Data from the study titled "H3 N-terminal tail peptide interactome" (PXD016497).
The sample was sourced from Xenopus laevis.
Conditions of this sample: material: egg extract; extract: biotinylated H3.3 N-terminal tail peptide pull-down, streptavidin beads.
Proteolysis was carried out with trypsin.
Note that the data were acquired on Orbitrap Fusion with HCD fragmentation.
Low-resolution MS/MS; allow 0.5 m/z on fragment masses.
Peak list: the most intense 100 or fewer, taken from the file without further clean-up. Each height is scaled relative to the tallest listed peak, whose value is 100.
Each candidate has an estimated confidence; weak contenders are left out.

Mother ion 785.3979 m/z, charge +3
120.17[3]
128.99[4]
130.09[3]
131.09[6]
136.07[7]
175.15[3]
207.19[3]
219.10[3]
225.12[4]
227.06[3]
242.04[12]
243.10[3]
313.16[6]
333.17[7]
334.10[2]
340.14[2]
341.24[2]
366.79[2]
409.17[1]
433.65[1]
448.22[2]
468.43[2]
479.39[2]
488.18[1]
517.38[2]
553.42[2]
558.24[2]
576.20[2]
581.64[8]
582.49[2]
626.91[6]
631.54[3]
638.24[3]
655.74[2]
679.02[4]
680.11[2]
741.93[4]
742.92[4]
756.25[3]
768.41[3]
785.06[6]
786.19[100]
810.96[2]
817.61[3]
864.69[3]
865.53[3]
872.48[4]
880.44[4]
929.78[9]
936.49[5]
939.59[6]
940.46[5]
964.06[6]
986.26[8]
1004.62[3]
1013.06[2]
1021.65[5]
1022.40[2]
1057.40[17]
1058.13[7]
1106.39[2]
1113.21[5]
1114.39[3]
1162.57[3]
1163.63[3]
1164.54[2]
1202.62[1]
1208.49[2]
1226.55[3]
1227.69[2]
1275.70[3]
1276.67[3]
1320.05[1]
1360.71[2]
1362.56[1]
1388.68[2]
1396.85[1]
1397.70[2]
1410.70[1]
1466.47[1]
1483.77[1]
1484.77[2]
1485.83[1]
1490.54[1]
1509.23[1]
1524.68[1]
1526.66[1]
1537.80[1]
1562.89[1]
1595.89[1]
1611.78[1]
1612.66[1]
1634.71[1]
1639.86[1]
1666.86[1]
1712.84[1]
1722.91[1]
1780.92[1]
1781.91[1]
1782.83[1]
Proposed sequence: LQAALDMQSGIIHAAEEKDWK (prob. 99%)
Calculated monoisotopic mass: 2353.1736 Da; Matched intensity: 26%; Order not shown by the fragments: L1-Q2, G10-I11, H13-E17, W20-K21
Fragment matches: 128.99 [y1-H2O], 242.04 [b2], 313.16 [b3], 333.17 [y2], 448.22 [y3], 558.24 [y4-H2O], 576.20 [y4], 581.64 [y15+++], 929.78 [y16++], 986.26 [y17++], 1021.65 [y18++], 1057.40 [y19++], 1113.21 [y9], 1114.39 [y9 13C], 1226.55 [y10], 1227.69 [y10 13C], 1360.71 [b13-H2O], 1396.85 [y12], 1483.77 [y13], 1484.77 [y13 13C], 1611.78 [y14], 1612.66 [y14 13C]